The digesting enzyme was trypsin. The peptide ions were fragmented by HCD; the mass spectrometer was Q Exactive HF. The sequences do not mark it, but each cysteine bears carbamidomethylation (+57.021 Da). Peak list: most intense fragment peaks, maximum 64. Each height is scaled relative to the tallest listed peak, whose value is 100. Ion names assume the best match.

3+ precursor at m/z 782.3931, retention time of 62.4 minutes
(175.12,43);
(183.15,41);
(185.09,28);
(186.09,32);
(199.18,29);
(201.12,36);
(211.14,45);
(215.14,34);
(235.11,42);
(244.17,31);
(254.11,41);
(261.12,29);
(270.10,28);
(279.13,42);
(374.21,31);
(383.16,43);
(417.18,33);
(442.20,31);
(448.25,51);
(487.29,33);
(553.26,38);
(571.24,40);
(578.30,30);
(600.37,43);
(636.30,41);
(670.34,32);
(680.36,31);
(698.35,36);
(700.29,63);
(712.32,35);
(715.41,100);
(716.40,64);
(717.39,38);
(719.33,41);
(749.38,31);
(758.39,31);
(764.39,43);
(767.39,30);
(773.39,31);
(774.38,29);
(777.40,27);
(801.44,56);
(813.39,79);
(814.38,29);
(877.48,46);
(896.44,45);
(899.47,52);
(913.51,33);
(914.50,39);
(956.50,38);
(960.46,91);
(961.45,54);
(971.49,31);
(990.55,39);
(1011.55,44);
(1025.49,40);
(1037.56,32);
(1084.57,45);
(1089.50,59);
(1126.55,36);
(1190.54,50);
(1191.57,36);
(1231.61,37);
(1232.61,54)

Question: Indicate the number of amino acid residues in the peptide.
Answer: Length: 20 residues.

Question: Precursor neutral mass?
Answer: With 1.00728 as the proton mass, (m/z − 1.00728) × 3 = 2344.157 Da.

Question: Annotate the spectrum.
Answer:
261.12	b2
374.21	b3
487.29	b4
553.26	y4
600.37	b5
636.30	y5-CH4SO
700.29	y5
715.41	b6
749.38	y6-CH4SO
813.39	y6
956.50	b9
960.46	y7
1025.49	y8-CH4SO
1084.57	b10
1089.50	y8
1190.54	y9

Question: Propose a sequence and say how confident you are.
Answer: YPLIIDPSGQATEFIM(ox)NEYK
Match confidence: 99%

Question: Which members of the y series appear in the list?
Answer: y4, y5, y6, y7, y8 and y9.

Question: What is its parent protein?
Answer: Cytoplasmic dynein 1 heavy chain 1 (DYNC1H1, Q14204), residues 3586 to 3605.

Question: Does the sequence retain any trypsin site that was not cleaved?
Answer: No missed cleavages.